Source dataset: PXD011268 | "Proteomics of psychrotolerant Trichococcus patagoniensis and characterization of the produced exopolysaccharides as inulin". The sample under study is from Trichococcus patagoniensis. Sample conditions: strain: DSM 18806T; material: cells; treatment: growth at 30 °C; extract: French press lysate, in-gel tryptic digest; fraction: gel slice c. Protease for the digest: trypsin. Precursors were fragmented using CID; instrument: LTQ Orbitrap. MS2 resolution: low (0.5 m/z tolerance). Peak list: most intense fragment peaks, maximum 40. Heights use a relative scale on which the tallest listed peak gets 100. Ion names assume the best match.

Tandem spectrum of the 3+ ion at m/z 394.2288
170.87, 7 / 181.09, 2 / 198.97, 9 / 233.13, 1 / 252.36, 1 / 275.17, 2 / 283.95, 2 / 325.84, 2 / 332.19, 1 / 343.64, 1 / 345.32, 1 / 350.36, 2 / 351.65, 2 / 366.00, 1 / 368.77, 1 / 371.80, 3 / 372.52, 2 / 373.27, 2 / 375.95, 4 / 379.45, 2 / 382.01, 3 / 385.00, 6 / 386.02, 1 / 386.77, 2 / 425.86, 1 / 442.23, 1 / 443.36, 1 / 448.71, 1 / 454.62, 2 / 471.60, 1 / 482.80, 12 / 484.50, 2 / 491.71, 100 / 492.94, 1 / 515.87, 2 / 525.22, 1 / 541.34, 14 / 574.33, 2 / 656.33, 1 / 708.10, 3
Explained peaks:
m/z 491.71: y(8)++
m/z 541.34: y(9)++
m/z 482.80: y(8)-H2O++
m/z 198.97: b(2)+
m/z 275.17: y(2)+
Candidate: VVVNIHEDKK, 0.99
Calculated mass: 1179.6612 Da; Explained intensity: 66%; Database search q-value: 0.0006; Species: Trichococcus patagoniensis; Order not shown by the fragments: V3-D8